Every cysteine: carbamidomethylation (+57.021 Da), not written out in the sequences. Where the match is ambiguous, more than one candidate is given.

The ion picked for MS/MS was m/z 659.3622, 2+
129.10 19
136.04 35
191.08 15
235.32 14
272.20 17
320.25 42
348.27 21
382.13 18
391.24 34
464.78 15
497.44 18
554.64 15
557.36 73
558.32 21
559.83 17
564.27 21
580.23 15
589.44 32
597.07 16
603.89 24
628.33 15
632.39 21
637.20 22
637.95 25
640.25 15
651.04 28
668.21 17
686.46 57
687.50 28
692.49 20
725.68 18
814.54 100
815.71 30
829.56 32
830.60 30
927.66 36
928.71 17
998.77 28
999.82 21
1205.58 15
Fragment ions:
557.36 → y5
686.46 → y6
814.54 → y7
927.66 → y8
998.77 → y9
191.08 → b1
320.25 → b2
391.24 → b3
632.39 → b5
558.32 → y5 iso1
687.50 → y6 iso1
815.71 → y7 iso1
928.71 → y8 iso1
999.82 → y9 iso1
Rank 1: [+43.0058]-FEALKEPLATR [90%]
Calculated monoisotopic mass: 1316.7089 Da
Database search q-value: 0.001
From protein: Spectrin alpha chain, erythrocytic 1 (SPTA1, P02549)
Location: 775-785
Precursor neutral mass: 1316.710 Da

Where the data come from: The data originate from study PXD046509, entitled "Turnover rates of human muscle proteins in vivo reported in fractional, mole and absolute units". The material is from Homo sapiens. Digestion of the proteins employed trypsin. Measured on Q Exactive HF (HCD). Fragment m/z values are accurate only to about 0.5.